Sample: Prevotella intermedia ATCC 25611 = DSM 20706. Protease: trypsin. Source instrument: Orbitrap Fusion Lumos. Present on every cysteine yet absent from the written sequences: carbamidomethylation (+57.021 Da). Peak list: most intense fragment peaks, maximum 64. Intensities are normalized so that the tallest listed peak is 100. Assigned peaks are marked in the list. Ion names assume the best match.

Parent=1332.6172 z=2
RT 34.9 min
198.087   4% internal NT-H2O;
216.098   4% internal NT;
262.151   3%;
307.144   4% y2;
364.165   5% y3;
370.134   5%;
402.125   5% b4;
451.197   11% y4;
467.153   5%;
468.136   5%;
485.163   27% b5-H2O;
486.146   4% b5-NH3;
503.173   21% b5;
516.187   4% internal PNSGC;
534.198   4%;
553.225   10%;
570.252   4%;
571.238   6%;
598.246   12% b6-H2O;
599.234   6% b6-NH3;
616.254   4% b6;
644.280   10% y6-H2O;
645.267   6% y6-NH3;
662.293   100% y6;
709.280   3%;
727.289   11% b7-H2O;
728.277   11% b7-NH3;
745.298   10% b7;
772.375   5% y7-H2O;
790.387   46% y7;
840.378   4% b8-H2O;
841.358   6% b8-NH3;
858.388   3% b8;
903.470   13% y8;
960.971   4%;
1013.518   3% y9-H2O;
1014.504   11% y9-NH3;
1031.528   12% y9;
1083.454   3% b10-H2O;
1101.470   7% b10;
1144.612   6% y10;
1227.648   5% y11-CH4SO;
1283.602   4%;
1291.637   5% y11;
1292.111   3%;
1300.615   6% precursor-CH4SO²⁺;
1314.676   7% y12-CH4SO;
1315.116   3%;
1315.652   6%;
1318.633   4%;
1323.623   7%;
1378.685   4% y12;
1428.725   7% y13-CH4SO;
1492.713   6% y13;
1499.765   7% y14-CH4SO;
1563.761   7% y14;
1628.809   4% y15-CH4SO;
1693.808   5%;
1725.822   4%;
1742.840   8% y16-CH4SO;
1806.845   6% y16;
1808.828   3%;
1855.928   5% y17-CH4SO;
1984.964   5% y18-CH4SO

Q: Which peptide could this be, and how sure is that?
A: DGDNTIELNEANSM[+15.9949]IQIKPNSGCK
Chance of being right: 99%